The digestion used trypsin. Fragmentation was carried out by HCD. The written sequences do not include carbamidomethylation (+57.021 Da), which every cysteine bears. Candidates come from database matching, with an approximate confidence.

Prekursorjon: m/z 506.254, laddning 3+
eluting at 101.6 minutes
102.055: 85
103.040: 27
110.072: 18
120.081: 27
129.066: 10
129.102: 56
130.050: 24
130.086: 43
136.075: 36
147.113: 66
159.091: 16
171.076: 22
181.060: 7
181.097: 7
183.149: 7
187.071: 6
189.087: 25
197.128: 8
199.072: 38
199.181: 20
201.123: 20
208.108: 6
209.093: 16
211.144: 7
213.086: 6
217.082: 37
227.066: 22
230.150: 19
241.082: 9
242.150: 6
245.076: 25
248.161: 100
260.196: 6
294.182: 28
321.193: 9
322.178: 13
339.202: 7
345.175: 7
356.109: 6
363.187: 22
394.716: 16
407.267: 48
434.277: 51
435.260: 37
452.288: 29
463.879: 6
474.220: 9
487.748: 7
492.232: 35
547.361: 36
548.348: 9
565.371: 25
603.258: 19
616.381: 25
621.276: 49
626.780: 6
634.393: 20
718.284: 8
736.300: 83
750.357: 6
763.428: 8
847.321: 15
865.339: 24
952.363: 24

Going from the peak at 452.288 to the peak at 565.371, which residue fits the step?
The step is 113.083; leucine or isoleucine (L/I) has residue mass 113.084 and matches it.

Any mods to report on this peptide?
The answer is no.

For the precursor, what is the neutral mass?
1515.740 Da, where the mass equals 3 times (m/z − 1.00728).

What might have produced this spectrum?
QPLLLSEDEEDTK (confident)

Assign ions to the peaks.
E immonium (102.055) | y1-H2O (129.102) | y1-NH3 (130.086) | y1 (147.113) | internal PL-CO (183.149) | internal SE-CO (189.087) | internal SE-H2O (199.072) | internal LS (201.123) | b2-H2O (208.108) | b2-NH3 (209.093) | internal PL (211.144) | internal SE (217.082) | internal ED-H2O (227.066) | y2-H2O (230.150) | internal ED (245.076) | y2 (248.161) | b3-H2O (321.193) | b3-NH3 (322.178) | b3 (339.202) | y3-H2O (345.175) | y3 (363.187) | b4-H2O (434.277) | b4-NH3 (435.260) | b4 (452.288) | y4-H2O (474.220) | y4 (492.232) | b5-H2O (547.361) | b5-NH3 (548.348) | b5 (565.371) | y5-H2O (603.258) | y5 (621.276) | b6-H2O (634.393) | y6-H2O (718.284) | y6 (736.300) | b7-H2O (763.428) | y7-H2O (847.321) | y7 (865.339) | y8 (952.363)

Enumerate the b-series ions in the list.
b3, b4 and b5.